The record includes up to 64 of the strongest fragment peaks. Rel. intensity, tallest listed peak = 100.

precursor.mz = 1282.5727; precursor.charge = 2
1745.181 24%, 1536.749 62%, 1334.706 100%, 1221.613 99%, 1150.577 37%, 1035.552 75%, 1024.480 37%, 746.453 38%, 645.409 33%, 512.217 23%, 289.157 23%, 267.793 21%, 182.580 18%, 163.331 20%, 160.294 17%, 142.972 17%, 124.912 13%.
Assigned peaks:
1334.706  y_12
1221.613  y_11
1035.552  y_9
1536.749  y_14
746.453  y_6
1150.577  y_10
1024.480  y_19(2+)
645.409  y_5
Top hit: GGDGTEPNDNASDLADSSDTPLFLR
Match probability: 0.90
Monoisotopic mass: 2563.1310 Da
Cleavages seen: 8 of 24
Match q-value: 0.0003
From protein: Active breakpoint cluster region-related protein (LOC113499010, A0A7E5W3B9)
Position in protein: 425-449
Residues whose order the peaks leave open: G1-E6, P7-A11, S12-D13, S17-D19, P21-R25

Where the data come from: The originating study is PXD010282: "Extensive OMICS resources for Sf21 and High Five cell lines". Species in the dataset: Spodoptera frugiperda and Trichoplusia ni. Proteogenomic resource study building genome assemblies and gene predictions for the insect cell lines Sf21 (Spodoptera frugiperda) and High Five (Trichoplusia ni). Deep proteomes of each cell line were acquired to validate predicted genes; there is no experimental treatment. Sample details: strain: High Five; material: cells; extract: tryptic peptides, high pH reversed-phase prefractionated; method: MaxQuant Andromeda peak list, HCD FTMS. Cleaved with trypsin. These are deconvoluted peaks, so an ion of higher charge, the precursor included, can appear at its 1+ m/z.